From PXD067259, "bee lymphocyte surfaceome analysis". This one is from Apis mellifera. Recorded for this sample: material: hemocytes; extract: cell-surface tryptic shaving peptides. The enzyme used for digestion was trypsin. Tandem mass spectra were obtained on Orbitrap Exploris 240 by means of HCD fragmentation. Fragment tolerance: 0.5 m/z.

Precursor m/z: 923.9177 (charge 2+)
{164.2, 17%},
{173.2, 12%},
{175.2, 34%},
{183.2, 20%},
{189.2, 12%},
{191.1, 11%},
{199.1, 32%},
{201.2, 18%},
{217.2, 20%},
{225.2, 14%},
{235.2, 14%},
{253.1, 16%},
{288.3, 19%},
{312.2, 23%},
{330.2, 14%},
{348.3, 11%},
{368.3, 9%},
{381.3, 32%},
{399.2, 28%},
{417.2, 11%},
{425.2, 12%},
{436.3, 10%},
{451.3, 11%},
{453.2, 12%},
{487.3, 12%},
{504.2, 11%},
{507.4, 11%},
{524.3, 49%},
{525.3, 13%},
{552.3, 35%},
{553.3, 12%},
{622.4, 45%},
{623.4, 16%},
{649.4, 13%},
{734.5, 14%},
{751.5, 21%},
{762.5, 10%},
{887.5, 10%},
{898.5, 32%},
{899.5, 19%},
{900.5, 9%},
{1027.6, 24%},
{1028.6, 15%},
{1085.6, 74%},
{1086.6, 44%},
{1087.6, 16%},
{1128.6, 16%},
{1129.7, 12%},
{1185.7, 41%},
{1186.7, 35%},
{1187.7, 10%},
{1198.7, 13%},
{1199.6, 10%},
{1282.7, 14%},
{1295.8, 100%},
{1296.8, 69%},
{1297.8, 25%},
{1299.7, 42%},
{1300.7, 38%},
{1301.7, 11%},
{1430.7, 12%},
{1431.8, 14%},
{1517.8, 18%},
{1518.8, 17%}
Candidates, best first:
1. ESLSMNGTEFEGNYLR	very high, 99%
Calculated mass: 1845.8203 Da | Cleavages seen: 13 of 15 | Source protein: RNA-binding protein 34 (411091, A0A7M7GAT6) | Protein positions: 431-446 | Organism: Apis mellifera
Fragment assignments: 175.2 -> y(1), 189.2 -> a(2), 199.1 -> b(2)-H2O, 217.2 -> b(2), 288.3 -> y(2), 312.2 -> b(3)-H2O, 330.2 -> b(3), 399.2 -> b(4)-H2O, 417.2 -> b(4), 451.3 -> y(3), 622.4 -> y(5), 623.4 -> y(5) iso1, 734.5 -> y(6)-NH3, 751.5 -> y(6), 898.5 -> y(7), 899.5 -> y(7) iso1, 1027.6 -> y(8), 1028.6 -> y(8) iso1, 1128.6 -> y(9), 1129.7 -> y(9) iso1, 1185.7 -> y(10), 1186.7 -> y(10) iso1, 1282.7 -> b(12) or y(11)-NH3, 1299.7 -> y(11), 1300.7 -> y(11) iso1, 1430.7 -> y(12), 1517.8 -> y(13), 1518.8 -> y(13) iso1